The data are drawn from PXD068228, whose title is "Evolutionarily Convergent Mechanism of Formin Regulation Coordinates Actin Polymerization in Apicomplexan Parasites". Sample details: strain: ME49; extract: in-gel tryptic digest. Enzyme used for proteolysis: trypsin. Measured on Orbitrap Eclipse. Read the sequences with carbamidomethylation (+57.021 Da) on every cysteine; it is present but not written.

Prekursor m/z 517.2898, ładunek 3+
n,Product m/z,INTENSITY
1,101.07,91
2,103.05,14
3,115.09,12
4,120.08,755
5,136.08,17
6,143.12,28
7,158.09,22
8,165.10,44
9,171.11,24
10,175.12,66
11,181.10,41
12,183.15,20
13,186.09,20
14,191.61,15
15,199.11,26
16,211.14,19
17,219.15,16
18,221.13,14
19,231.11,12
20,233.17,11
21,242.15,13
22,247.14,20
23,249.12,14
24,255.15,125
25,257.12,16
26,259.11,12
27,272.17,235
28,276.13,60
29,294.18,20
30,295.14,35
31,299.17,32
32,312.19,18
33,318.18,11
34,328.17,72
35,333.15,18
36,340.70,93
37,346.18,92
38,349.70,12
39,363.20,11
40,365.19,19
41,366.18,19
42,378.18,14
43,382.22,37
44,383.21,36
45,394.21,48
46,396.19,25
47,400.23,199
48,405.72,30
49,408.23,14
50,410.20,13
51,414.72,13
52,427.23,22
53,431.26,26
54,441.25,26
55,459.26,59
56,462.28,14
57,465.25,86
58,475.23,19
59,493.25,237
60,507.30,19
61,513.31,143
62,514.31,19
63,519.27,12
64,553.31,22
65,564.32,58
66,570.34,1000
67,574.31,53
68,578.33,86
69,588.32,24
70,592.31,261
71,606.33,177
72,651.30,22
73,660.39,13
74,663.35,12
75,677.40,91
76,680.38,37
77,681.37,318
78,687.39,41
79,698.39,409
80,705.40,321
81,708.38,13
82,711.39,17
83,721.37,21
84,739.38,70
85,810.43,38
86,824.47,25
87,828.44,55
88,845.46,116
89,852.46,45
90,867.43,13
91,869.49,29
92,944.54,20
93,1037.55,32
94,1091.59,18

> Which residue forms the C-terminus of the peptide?
R, arginine.

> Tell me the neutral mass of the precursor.
1548.848 Da, obtained as 3 × (m/z − 1.00728).

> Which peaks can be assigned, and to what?
175.12 [y1 +R], 272.17 [y2 +P], 400.23 [y3 +Q], 513.31 [y4 +L], 570.34 [y5 +G], 698.39 [y6 +Q], 349.70 [y6++], 845.46 [y7 +F], 944.54 [y8 +V], 211.14 [b2 +IP], 312.19 [b3 +T], 459.26 [b4 +F], 606.33 [b5 +F], 705.40 [b6 +V], 852.46 [b7 +F], 1037.55 [b9 +QG], 158.09 [y1-NH3], 255.15 [y2-NH3], 382.22 [y3-H2O], 383.21 [y3-NH3], 553.31 [y5-NH3], 681.37 [y6-NH3], 828.44 [y7-NH3], 414.72 [y7-NH3++], 294.18 [b3-H2O], 441.25 [b4-H2O], 588.32 [b5-H2O], 687.39 [b6-H2O], 183.15 [a2], 431.26 [a4], 578.33 [a5], 677.40 [a6], 824.47 [a7], 143.12 [internal GL-CO], 171.11 [internal GL], 181.10 [internal PT-H2O], 186.09 [internal QG], 199.11 [internal PT], 219.15 [internal FV-CO], 221.13 [internal TF-CO], 231.11 [internal TF-H2O], 242.15 [internal LQ], 247.14 [internal FV], 249.12 [internal TF], 276.13 [internal FQ], 295.14 [internal FF], 299.17 [internal QGL], 328.17 [internal PTF-H2O], 333.15 [internal FQG], 346.18 [internal PTF], 378.18 [internal TFF-H2O], 394.21 [internal FFV], 396.19 [internal TFF], 493.25 [internal PTFF], 592.31 [internal PTFFV], 739.38 [internal PTFFVF], 101.07 [Imm-Q], 120.08 [Imm-F]

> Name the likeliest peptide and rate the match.
IPTFFVFQGLQPR
Assignment confidence: secure, 99%
Next best: none in contention

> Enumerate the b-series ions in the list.
b2, b3, b4, b5, b6, b7 and b9.